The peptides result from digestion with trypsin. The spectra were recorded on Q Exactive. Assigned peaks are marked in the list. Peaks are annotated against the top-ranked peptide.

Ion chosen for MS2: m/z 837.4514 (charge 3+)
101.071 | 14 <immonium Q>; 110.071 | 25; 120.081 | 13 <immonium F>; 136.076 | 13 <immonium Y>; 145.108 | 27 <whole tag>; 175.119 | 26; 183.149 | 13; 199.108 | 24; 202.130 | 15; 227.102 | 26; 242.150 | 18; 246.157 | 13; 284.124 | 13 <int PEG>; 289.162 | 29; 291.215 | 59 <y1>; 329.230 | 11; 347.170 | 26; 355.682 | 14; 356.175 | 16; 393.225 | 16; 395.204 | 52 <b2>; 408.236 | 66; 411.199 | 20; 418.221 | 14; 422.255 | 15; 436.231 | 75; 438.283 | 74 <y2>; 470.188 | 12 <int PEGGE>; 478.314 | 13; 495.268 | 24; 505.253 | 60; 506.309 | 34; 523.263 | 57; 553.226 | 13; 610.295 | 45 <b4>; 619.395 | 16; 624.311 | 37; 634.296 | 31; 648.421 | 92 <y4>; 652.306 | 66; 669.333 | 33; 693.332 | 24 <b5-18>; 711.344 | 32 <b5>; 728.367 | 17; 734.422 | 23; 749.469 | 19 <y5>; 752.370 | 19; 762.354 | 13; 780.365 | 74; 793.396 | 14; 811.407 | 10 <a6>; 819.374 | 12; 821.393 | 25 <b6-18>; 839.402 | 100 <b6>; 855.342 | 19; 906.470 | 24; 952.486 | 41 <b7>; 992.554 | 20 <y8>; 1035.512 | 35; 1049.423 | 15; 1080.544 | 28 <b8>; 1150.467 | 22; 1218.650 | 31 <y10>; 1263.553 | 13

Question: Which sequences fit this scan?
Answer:
1) (itraq4)-YSTNTQIQVLPEGGETPIFK(itraq4) (0.99)

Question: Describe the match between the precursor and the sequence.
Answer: Computed m/z 837.4509, giving +0.6 ppm error.